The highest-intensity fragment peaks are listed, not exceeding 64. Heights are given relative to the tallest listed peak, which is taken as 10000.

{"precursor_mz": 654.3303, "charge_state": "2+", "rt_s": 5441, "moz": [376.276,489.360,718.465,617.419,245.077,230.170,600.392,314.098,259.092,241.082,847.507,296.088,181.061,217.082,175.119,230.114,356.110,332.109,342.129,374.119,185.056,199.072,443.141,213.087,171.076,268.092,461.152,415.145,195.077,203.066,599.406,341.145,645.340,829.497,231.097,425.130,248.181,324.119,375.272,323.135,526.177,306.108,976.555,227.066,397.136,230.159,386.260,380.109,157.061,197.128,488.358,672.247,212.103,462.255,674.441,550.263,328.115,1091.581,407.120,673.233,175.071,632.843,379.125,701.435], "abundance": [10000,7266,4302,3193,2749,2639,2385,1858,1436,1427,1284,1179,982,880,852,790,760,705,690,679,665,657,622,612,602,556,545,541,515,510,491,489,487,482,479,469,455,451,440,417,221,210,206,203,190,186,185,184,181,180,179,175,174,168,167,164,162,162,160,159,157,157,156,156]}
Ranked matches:
1. ESDEETQIK[+229.1629] (confidence 99%)
Modified residues: a TMT 6/10/11-plex tag on K9
Molecular formula: C51[13C]4H91N12[15N]O23
Monoisotopic mass: 1306.6455 Da
Matched intensity: 80%
Bond coverage: 7 of 8
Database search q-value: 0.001
Source protein: Apolipoprotein B-100 (APOB, P04114)
Protein's organism: Homo sapiens
Precursor neutral mass: 1306.646 Da
Annotated peaks:
175.07  internal SD-CO
185.06  internal SD-H2O
199.07  b2-H2O
203.07  internal SD
212.10  internal TQ-H2O
213.09  internal ET-H2O
217.08  b2
227.07  internal DE-H2O
230.11  internal TQ
230.17  intact tag
231.10  internal ET
241.08  internal EE-H2O
245.08  internal DE
259.09  internal EE
314.10  b3-H2O
332.11  b3
356.11  internal DEE-H2O
374.12  internal DEE
376.28  y1
443.14  b4-H2O
461.15  b4
489.36  y2
599.41  y3-H2O
600.39  y3-NH3
617.42  y3
673.23  b6-H2O
701.44  y4-NH3
718.47  y4
829.50  y5-H2O
847.51  y5
976.56  y6
1091.58  y7

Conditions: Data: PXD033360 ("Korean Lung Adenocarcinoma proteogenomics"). Species of origin: Homo sapiens. Recorded for this sample: material: lung tissue; clinical group: never-smoker lung adenocarcinoma without EGFR or ALK alteration; extract: tryptic peptides, high-pH reversed-phase fraction, global proteome; fraction: 18. Digest: trypsin. Instrument: Q Exactive, HCD.